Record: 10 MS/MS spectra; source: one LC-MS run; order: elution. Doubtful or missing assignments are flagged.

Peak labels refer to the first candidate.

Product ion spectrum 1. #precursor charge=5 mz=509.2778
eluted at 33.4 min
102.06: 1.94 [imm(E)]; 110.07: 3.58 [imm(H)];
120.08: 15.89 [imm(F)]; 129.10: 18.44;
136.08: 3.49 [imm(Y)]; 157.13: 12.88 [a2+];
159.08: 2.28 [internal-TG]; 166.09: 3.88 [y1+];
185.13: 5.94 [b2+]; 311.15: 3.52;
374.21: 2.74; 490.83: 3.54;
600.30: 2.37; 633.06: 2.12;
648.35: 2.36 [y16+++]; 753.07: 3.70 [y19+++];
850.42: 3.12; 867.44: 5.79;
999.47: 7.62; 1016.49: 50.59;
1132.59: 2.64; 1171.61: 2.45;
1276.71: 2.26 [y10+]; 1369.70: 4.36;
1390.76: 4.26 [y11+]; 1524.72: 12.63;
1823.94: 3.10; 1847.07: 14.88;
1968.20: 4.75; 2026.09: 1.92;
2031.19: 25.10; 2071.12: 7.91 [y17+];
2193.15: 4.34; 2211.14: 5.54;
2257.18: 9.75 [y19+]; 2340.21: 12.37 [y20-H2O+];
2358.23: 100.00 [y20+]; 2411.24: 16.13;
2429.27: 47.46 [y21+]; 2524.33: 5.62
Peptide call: LATGEKGFGYKNSKFHRVIKDF (90%)
Share of listed intensity explained: 54%
Bonds covered: 8 of 21
Source protein: Peptidyl-prolyl cis-trans isomerase B (Ppib, P24369)

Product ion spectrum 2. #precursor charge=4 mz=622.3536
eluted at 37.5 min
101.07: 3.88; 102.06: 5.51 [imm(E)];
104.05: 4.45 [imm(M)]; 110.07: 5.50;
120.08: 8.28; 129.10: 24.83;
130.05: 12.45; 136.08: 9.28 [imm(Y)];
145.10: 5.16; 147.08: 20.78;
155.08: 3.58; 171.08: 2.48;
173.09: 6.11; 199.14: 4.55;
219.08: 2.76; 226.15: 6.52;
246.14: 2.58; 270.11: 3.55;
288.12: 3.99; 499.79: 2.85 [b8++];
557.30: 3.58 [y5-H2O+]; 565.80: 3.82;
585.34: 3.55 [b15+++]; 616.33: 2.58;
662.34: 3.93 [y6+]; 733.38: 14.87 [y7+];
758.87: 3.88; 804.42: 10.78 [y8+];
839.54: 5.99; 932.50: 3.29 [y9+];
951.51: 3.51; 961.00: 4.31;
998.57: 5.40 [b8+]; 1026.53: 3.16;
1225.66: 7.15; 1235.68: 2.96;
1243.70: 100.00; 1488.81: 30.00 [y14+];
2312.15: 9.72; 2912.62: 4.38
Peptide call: IRKINELMPKYAPKAASARTDL (60%); or another sequence or form (40%)

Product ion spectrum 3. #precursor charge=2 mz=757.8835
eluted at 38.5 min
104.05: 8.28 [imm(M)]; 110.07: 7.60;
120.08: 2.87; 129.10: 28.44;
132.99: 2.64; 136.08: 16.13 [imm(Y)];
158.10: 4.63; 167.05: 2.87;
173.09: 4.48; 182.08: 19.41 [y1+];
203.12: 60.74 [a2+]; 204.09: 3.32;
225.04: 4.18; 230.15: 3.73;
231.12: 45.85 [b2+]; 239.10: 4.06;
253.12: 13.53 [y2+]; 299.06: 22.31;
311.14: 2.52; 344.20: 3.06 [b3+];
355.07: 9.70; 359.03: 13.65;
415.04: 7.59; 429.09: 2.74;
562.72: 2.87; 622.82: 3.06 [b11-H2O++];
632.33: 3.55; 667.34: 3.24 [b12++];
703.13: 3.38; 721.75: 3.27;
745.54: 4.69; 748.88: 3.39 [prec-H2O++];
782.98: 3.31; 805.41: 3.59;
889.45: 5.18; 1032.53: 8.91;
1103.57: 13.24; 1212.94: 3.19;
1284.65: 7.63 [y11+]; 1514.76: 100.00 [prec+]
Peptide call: MVLTKMKETAEAY (90%)
Share of listed intensity explained: 61%
Bonds covered: 4 of 12
Source protein: Endoplasmic reticulum chaperone BiP (Hspa5, P20029)

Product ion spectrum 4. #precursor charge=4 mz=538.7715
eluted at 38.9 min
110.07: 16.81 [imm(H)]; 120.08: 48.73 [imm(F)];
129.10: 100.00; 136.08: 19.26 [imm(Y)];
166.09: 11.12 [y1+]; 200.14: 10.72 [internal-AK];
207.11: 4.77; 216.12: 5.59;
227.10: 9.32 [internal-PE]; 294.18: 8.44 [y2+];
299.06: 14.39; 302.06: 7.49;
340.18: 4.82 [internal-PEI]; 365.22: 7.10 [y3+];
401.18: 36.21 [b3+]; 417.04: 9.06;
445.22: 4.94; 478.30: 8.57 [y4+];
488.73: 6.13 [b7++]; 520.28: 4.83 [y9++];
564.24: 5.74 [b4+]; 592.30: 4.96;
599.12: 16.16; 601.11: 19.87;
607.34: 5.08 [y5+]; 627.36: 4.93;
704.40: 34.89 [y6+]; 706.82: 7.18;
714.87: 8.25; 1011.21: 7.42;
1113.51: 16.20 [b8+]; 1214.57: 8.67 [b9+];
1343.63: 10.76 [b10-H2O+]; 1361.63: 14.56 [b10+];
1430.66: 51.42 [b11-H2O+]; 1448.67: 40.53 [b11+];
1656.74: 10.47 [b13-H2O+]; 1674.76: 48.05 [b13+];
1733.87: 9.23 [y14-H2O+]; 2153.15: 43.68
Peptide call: REDYKFHHTFSPEIAKF (99%)
Share of listed intensity explained: 63%
Bonds covered: 12 of 16
Source protein: Protein disulfide-isomerase A4 (Pdia4, P08003)

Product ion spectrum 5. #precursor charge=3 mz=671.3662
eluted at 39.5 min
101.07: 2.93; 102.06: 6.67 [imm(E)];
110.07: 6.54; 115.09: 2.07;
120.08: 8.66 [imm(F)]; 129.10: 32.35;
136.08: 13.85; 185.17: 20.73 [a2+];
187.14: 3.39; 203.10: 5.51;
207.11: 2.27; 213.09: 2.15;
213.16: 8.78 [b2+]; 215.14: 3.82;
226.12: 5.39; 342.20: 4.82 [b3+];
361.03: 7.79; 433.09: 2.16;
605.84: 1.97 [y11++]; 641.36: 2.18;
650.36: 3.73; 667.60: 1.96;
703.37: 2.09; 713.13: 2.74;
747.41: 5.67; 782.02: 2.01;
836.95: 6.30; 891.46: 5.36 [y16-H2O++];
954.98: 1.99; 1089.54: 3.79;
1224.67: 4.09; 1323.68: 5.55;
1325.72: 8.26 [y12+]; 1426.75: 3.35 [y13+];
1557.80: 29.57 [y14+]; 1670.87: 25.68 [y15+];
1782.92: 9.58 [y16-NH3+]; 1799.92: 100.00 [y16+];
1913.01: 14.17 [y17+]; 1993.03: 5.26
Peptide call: VIEIMTDRGSGKKRGFAF (90%)
Share of listed intensity explained: 64%
Bonds covered: 7 of 17

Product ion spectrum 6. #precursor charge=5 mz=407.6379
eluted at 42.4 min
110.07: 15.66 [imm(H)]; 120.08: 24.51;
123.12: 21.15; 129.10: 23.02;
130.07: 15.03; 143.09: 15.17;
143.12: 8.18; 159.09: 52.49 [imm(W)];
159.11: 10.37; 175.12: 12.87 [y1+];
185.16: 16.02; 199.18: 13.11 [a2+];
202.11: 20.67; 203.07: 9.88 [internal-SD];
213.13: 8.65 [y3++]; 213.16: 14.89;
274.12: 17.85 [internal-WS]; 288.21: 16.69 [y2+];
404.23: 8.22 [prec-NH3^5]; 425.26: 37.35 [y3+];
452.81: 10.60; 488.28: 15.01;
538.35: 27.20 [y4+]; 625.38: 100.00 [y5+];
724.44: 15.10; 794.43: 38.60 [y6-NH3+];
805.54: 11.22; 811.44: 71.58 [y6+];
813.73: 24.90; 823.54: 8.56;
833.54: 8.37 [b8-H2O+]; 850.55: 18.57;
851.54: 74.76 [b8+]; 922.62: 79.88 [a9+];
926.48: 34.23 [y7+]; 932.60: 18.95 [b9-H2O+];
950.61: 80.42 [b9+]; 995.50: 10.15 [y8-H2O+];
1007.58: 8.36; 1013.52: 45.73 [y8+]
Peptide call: ILRKPGVSVASDWSIHLR (99%)
Share of listed intensity explained: 74%
Bonds covered: 10 of 17
Source protein: Neutral alpha-glucosidase AB (Ganab, Q8BHN3)

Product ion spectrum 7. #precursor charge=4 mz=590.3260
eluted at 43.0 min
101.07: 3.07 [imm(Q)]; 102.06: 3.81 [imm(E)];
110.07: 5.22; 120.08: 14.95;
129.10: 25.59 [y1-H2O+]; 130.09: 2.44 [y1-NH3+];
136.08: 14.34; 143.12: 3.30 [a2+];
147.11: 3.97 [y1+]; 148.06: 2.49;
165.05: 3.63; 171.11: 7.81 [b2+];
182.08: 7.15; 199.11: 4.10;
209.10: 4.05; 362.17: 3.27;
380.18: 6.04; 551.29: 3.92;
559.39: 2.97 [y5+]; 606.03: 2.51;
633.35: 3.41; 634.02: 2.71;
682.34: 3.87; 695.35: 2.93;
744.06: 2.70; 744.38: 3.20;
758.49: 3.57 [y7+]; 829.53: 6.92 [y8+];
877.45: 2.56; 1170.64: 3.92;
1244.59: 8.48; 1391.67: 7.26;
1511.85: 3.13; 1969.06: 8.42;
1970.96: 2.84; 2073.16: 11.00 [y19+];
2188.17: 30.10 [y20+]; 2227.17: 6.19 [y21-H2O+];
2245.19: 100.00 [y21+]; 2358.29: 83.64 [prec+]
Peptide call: LGDEETVRKAMEAVAAQGKVKK (90%)
Share of listed intensity explained: 70%
Bonds covered: 7 of 21
Source protein: Phosphoglycerate mutase 1 (Pgam1, Q9DBJ1)

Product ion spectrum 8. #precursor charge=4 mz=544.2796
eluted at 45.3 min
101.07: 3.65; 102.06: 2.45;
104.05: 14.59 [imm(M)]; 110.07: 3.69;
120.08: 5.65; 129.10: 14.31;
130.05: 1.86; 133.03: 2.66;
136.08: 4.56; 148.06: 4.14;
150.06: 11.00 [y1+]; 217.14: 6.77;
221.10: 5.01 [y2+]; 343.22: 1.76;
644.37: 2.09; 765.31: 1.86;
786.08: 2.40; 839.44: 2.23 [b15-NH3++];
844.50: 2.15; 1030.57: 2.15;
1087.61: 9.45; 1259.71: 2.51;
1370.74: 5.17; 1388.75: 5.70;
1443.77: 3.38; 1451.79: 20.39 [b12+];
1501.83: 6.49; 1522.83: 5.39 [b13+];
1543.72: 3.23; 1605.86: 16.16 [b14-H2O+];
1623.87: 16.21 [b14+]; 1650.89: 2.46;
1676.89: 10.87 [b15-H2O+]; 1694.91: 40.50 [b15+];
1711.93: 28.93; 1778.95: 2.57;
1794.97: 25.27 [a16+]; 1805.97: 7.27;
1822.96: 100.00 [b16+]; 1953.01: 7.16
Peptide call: LRLRPDRVAMQDATAQMAM (90%)
Share of listed intensity explained: 65%
Bonds covered: 7 of 18
Source protein: Aconitate hydratase, mitochondrial (Aco2, Q99KI0)

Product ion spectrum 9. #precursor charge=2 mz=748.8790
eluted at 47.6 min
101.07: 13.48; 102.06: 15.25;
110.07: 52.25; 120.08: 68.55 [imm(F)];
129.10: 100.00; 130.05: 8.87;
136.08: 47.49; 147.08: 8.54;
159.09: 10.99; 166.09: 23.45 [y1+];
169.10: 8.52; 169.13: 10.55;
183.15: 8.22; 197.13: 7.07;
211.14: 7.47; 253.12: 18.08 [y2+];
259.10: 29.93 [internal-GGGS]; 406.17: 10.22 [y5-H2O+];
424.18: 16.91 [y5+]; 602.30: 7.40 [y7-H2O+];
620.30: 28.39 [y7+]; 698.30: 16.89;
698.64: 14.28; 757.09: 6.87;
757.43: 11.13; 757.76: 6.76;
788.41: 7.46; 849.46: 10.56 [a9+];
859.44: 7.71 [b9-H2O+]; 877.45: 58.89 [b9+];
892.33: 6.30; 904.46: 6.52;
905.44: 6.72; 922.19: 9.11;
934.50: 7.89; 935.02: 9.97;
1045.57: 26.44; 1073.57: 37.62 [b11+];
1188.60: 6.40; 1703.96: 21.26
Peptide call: LSFGRGSTAPVGGGSF (90%)
Share of listed intensity explained: 41%
Bonds covered: 4 of 15
Source protein: Protein disulfide-isomerase A6 (Pdia6, Q922R8)

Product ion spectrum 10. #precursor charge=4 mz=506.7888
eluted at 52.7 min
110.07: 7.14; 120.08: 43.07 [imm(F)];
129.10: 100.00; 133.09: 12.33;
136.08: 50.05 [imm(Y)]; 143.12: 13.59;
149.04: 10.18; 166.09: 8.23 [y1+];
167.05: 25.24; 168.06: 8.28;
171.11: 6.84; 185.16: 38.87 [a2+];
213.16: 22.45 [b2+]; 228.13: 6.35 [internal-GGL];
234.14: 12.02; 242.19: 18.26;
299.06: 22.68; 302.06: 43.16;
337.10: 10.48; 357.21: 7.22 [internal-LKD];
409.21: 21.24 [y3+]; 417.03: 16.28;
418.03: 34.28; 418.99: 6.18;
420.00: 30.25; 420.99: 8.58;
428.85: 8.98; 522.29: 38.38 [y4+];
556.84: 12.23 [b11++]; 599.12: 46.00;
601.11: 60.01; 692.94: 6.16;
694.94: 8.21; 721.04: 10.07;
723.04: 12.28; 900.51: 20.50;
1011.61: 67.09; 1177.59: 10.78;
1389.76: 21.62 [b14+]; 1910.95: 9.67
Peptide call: IVAAKRTPFGAYGGLLKDF (90%)
Share of listed intensity explained: 29%
Bonds covered: 6 of 18
Source protein: 3-ketoacyl-CoA thiolase, mitochondrial (Acaa2, Q8BWT1)

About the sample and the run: The material is from Mus musculus. Peptidomics of mouse enteroendocrine cells (FACS-purified NeuroD1/YFP-positive cells), gastrointestinal tissue and primary intestinal culture supernatants to identify novel gut-derived peptides. Designs include regional comparison along the gut, basal versus forskolin/IBMX/glucose-stimulated secretion, and lean versus high fat diet-fed mice. Selected candidate peptides were then tested in vivo for effects on glucose tolerance. Digestion enzyme: none used. The data come from Q Exactive.